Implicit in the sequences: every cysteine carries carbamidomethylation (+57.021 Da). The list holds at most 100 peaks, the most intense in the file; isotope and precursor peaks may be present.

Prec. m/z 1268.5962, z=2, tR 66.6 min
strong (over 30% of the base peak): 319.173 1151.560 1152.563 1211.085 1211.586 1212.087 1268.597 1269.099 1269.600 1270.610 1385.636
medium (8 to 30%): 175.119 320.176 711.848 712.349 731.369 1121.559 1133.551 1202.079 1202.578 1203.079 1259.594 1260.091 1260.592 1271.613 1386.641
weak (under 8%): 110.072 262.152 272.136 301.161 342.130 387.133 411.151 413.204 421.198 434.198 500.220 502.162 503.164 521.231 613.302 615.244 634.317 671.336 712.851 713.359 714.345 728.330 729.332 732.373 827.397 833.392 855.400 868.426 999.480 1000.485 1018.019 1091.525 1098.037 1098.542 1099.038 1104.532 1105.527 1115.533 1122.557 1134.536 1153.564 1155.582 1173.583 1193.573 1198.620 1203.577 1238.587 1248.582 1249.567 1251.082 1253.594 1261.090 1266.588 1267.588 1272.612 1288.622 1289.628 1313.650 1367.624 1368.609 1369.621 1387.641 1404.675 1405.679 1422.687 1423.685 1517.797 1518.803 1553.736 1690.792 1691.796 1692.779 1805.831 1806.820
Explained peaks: 175.119 = y1, 262.152 = y2, 319.173 = y3, 434.198 = y4, 521.231 = y5, 634.317 = y6, 731.369 = y7, 868.426 = y8, 1151.560 = y10, 1266.588 = y11, 1422.687 = y12, 711.848 = y12^2+, 855.400 = y15^2+, 1018.019 = y18^2+, 1098.037 = y19^2+, 1211.085 = y21^2+, 342.130 = b3, 502.162 = b4, 615.244 = b5, 728.330 = b6, 827.397 = b7, 999.480 = b9, 1385.636 = b12, 1805.831 = b15, 301.161 = y3-H2O, 714.345 = y7-NH3, 1133.551 = y10-H2O, 1134.536 = y10-NH3, 1248.582 = y11-H2O, 1249.567 = y11-NH3, 1404.675 = y12-H2O, 1692.779 = y15-NH3, 1202.079 = y21-H2O^2+, 1202.578 = y21-NH3^2+, 1253.594 = b11-NH3, 1367.624 = b12-H2O, 1368.609 = b12-NH3, 1259.594 = precursor-H2O^2+, 1260.091 = precursor-NH3^2+, 1268.597 = precursor^2+, 272.136 = internal DR, 387.133 = internal PEC, 413.204 = internal PLSD, 421.198 = internal PWH, 500.220 = internal PECL, 613.302 = internal PECLL, 110.072 = imm H, 320.176 = y3 isotope, 503.164 = b4 isotope, 712.349 = y12^2+ isotope, 712.851 = y12^2+ 2nd isotope, 729.332 = b6 isotope, 732.373 = y7 isotope, 1000.485 = b9 isotope, 1098.542 = y19^2+ isotope, 1099.038 = y19^2+ 2nd isotope, 1152.563 = y10 isotope, 1153.564 = y10 2nd isotope, 1203.079 = y21-NH3^2+ isotope, 1203.577 = y21-NH3^2+ 2nd isotope, 1211.586 = y21^2+ isotope, 1212.087 = y21^2+ 2nd isotope, 1260.592 = precursor-NH3^2+ isotope, 1261.090 = precursor-NH3^2+ 2nd isotope, 1267.588 = y11 isotope, 1269.099 = precursor^2+ isotope, 1269.600 = precursor^2+ 2nd isotope, 1369.621 = b12-NH3 isotope, 1386.641 = b12 isotope, 1387.641 = b12 2nd isotope, 1405.679 = y12-H2O isotope, 1423.685 = y12 isotope, 1806.820 = b15 isotope
Candidate: DPECLLVATDRDPWHPLSDGSR
ID confidence: 0.99
Molecular formula: C108H166N32O37S | Error: -1.3 ppm | Matched intensity: 88% | Backbone bonds with an ion: 18 of 21 | Protein match: Chronophin (PDXP, Q96GD0) | Protein positions: 168-189 | Precursor neutral mass: 2535.178 Da | Order taken from the database: P2-E3, A8-T9, P13-W14

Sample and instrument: Sample organism: Homo sapiens. Sample conditions: clinical group: histologically normal; time: adult; material: frontal cortex; extract: basic reversed-phase peptide fractionation; method: basic reversed-phase fractionation, LTQ Orbitrap Elite; fraction: 10. Digestion: trypsin. Fragmentation by HCD.